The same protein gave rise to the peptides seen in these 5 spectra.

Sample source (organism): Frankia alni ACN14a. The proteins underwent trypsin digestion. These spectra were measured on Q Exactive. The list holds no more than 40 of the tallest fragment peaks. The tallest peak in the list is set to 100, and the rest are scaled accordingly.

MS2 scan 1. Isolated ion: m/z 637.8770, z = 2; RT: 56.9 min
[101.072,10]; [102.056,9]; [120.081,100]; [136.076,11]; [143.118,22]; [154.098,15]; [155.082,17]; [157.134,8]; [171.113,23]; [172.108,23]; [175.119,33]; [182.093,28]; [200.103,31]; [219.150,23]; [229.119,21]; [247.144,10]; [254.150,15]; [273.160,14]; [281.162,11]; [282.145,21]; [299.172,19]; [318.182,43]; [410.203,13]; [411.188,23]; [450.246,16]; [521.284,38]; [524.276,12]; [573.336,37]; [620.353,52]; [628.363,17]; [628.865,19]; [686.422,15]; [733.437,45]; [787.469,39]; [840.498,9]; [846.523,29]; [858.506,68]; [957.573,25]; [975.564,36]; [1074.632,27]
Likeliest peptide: GLFVATIGEIVR - near certain, 99%
Peak identities: 120.081: Imm-F, 858.506: y(8), 318.182: b(3), 787.469: y(7), 573.336: y(5), 175.119: y(1), 957.573: y(9), 171.113: b(2), 219.150: internal-FV-CO, 143.118: a(2), 686.422: y(6), 247.144: internal-FV, 102.056: Imm-E, 840.498: y(8)-H2O

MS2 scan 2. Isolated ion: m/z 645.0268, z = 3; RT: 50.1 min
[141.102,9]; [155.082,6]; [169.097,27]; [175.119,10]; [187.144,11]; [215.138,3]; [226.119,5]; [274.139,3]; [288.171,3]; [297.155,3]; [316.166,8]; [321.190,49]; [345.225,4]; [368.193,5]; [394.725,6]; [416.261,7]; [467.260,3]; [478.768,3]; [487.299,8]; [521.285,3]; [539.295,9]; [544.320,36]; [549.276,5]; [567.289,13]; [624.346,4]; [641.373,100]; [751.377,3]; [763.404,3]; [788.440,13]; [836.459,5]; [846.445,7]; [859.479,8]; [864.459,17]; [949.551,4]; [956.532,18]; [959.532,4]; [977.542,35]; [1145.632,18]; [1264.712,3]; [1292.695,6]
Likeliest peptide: TINTHPSLLPAFPGAAAVR - near certain, 99%
Peak identities: 641.373: y(7), 321.190: y(7)^2+, 544.320: y(6), 977.542: b(9), 169.097: internal-PA, 956.532: y(10), 1145.632: b(11), 864.459: b(8), 567.289: b(5), 788.440: y(8), 187.144: a(2), 175.119: y(1), 539.295: a(5), 141.102: internal-PA-CO, 487.299: y(5), 859.479: y(9), 316.166: internal-PAF, 846.445: b(8)-H2O, 416.261: y(4), 1292.695: b(12), 155.082: internal-PG, 394.725: y(8)^2+, 368.193: internal-PGAAA, 836.459: a(8), 226.119: internal-PGA, 549.276: b(5)-H2O, 959.532: b(9)-H2O, 624.346: y(7)-NH3, 345.225: y(3), 949.551: a(9), 751.377: b(7), 215.138: b(2), 467.260: internal-PGAAAV, 297.155: internal-PGAA, 1264.712: a(12), 478.768: y(10)^2+

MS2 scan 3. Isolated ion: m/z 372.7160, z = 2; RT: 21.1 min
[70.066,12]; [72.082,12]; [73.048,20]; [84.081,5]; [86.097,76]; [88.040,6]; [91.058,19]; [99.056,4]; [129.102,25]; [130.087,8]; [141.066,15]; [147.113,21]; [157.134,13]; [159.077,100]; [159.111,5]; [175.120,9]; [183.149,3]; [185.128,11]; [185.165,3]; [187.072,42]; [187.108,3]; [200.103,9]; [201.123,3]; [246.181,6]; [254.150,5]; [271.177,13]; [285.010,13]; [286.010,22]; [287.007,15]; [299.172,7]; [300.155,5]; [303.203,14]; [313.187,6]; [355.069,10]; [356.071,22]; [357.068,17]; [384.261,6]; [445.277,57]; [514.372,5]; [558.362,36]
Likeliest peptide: DALAAGVK - near certain, 99%
Peak identities: 159.077: a(2), 86.097: Imm-L/I, 445.277: y(5), 187.072: b(2), 558.362: y(6), 129.102: y(1)-H2O, 147.113: y(1), 303.203: y(3), 157.134: internal-AL-CO, 72.082: Imm-V, 185.128: internal-AL, 200.103: internal-AAG, 130.087: y(1)-NH3, 299.172: internal-AAGV, 246.181: y(2), 88.040: a(1), 313.187: internal-LAAG, 300.155: b(3), 84.081: Imm-K-NH3

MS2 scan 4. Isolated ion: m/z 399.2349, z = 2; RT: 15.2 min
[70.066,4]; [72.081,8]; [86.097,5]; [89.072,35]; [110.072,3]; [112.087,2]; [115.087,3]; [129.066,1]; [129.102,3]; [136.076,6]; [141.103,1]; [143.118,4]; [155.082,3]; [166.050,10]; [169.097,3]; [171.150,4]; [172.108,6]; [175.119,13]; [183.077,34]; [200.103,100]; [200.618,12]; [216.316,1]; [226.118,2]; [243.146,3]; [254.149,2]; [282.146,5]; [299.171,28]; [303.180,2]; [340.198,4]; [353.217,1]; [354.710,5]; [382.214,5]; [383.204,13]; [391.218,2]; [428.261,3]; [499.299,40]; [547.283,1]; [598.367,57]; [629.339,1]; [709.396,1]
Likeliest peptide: AQVVPAGR - near certain, 99%
Peak identities: 200.103: b(2), 598.367: y(6), 499.299: y(5), 183.077: b(2)-NH3, 299.171: b(3), 175.119: y(1), 383.204: y(4)-NH3, 200.618: y(4)^2+, 72.081: Imm-V, 172.108: a(2), 282.146: b(3)-NH3, 70.066: Imm-P, 169.097: internal-PA, 112.087: Imm-R-NH3, 226.118: internal-PAG, 303.180: y(3), 709.396: y(7)-NH3, 129.066: internal-AG, 141.103: internal-PA-CO

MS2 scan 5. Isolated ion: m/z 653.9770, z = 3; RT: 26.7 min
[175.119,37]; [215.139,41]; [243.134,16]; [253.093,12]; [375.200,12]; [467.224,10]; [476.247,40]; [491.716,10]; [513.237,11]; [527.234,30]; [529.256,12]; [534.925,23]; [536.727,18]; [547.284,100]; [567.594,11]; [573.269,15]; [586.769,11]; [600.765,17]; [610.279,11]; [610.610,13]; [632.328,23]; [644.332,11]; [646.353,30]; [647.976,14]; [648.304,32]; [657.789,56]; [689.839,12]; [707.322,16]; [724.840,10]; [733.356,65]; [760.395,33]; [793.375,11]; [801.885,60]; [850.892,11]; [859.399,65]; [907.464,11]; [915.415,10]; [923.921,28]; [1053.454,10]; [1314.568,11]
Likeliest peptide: LEDHSDREAFNVATAER - near certain, 99%
Peak identities: 547.284: y(5), 859.399: y(15)^2+, 733.356: y(13)^2+, 801.885: y(14)^2+, 657.789: b(11)^2+, 215.139: a(2), 476.247: y(4), 175.119: y(1), 760.395: y(7), 648.304: precursor-NH3^3+, 527.234: b(9)^2+, 646.353: y(6), 923.921: y(16)^2+, 632.328: y(11)^2+, 534.925: y(14)^3+, 600.765: b(10)^2+, 243.134: b(2), 707.322: b(12)^2+, 573.269: y(15)^3+, 647.976: precursor-H2O^3+, 689.839: y(12)^2+, 253.093: internal-DH, 375.200: y(3), 850.892: y(15)-NH3^2+, 1314.568: b(11), 907.464: y(8), 491.716: b(8)^2+, 1053.454: b(9), 724.840: y(13)-NH3^2+

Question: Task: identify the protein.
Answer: Phosphoribosylglycinamide formyltransferase (purN, Q0RRJ5).

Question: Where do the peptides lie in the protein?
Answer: LEDHSDREAFNVATAER (60-76), TINTHPSLLPAFPGAAAVR (104-122), DALAAGVK (123-130), GLFVATIGEIVR (175-186), AQVVPAGR (190-197).

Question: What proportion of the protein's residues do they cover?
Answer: Covered residues: 64/223 (29%).